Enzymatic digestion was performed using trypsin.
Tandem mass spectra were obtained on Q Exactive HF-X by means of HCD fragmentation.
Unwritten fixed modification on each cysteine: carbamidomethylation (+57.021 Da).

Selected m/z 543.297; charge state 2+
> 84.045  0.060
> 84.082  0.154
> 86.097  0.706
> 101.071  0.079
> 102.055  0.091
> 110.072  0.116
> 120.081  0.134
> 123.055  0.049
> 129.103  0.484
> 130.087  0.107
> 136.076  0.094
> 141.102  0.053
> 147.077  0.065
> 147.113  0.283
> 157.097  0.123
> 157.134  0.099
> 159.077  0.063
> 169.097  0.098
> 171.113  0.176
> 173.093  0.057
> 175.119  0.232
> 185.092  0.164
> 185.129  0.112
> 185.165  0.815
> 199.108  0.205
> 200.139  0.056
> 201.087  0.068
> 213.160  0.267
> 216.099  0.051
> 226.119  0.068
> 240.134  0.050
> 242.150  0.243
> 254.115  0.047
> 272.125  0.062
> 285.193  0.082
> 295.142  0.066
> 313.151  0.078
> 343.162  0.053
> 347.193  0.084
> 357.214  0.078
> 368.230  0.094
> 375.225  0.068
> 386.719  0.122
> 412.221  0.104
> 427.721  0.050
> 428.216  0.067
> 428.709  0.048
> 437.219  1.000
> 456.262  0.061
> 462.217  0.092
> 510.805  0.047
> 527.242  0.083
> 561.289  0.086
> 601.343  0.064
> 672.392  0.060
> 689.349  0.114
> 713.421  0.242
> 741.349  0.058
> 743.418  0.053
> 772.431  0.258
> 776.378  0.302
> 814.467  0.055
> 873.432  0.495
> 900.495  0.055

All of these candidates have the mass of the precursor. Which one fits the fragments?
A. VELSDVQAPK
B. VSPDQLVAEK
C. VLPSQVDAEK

Answer: C (VLPSQVDAEK).

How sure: high, 99%
Peak assignments: y_8++ at 437.22 | a_2 at 185.17 | immonium L/I at 86.10 | y_8 at 873.43 | y_1-H2O at 129.10 | y_7 at 776.38 | y_1 at 147.11 | b_2 at 213.16 | int(PS) at 185.09 | immonium K-NH3 at 84.08 | int(PS-CO) at 157.10 | y_6 at 689.35 | y_1-NH3 at 130.09 | int(PSQV) at 412.22 | y_4 at 462.22 | immonium E at 102.06 | y_5 at 561.29 | y_3 at 347.19 | int(PSQVD) at 527.24 | immonium Q at 101.07 | int(PSQ) at 313.15 | int(AE) at 201.09 | y_8-H2O++ at 428.22 | int(PSQ-H2O) at 295.14 | immonium E-H2O at 84.05 | int(AE-CO) at 173.09 | int(QVD) at 343.16 | int(SQ) at 216.10 | y_8-NH3++ at 428.71